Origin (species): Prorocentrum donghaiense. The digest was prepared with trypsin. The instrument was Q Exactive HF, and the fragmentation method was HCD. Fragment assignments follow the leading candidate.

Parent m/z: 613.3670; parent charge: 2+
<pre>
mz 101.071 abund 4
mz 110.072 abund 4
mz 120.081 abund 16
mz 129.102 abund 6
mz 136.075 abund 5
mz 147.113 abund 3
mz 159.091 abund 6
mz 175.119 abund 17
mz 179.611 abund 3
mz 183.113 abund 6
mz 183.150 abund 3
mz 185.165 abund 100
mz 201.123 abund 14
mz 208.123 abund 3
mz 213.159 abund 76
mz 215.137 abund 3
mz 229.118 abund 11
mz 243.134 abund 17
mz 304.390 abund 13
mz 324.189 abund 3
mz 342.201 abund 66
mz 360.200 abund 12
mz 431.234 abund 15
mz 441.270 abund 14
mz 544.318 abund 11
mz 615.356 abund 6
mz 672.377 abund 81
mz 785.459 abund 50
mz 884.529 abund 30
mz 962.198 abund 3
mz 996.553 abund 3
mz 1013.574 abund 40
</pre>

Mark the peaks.
- immonium Q, 101.071
- y1, 175.119
- a2, 185.165
- internal EV-28, 201.123
- b2, 213.159
- internal LE-28, 215.137
- internal EV, 229.118
- internal LE, 243.134
- b3-18, 324.189
- b3, 342.201
- y3, 360.200
- y4, 431.234
- b4, 441.270
- y5, 544.318
- y6, 615.356
- y7, 672.377
- y8, 785.459
- y9, 884.529
- y10-17, 996.553
- y10, 1013.574

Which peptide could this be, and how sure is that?
VLEVIGALAGQR (0.99)

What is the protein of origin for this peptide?
Protein kinase domain-containing protein (PCOR1329_LOCUS28547, A0ABN9SCD7, Prorocentrum cordatum), residues 564 to 575.